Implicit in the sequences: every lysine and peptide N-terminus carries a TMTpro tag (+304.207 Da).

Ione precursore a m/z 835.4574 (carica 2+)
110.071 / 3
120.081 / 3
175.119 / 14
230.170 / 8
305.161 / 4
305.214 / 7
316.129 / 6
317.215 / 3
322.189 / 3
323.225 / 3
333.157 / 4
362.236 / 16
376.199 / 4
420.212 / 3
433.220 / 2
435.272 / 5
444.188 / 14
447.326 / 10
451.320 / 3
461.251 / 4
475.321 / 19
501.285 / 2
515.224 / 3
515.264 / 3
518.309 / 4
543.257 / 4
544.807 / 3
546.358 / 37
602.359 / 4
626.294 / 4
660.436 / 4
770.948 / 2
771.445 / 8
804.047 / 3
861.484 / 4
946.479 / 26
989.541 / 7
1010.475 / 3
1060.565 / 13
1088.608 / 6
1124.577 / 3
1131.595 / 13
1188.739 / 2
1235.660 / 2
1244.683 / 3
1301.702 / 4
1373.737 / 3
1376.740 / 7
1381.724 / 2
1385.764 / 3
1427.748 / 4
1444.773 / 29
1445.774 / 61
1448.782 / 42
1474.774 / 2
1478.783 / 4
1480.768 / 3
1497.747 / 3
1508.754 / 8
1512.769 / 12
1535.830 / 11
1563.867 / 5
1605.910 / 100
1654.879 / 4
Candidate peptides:
* GIAPW(+31.99)QVM(+15.99)LFR	90%
Modified residues: dioxidation on W5 and oxidation on M8; Monoisotopic mass: 1668.8982 Da; Intensity explained: 32%; Bond coverage: 9 of 10; Protein: Prothrombin (F2, P19221); Measured neutral mass: 1668.900 Da; Order not fixed by the main ion series: P4-W5
Identified fragments:
imm. F	120.081
y1	175.119
y2-NH3	305.161
cleaved tag	305.214
y2	322.189
b1	362.236
y3	435.272
internal PW(+31.99)Q	444.188
a2	447.326
b2	475.321
internal APW(+31.99)Q	515.224
y4-CH4SO	518.309
internal PW(+31.99)QV	543.257
b3	546.358
b5	861.484
b6	989.541
y7-NH3	1010.475
y8-CH4SO	1060.565
b7	1088.608
y9-CH4SO	1131.595
y10-CH4SO	1244.683
b10-NH3	1478.783

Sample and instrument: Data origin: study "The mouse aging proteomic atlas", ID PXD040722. Organism: Mus musculus. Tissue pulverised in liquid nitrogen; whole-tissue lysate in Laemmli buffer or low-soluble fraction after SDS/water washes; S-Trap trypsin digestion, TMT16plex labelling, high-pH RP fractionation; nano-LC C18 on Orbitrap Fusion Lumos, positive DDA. Recorded for this sample: strain: C57BL/6J; genotype: wild type; mixed in run: ages 6, 15, 24 and 30 months. Digestion was done with trypsin. Data were collected on Orbitrap Fusion Lumos.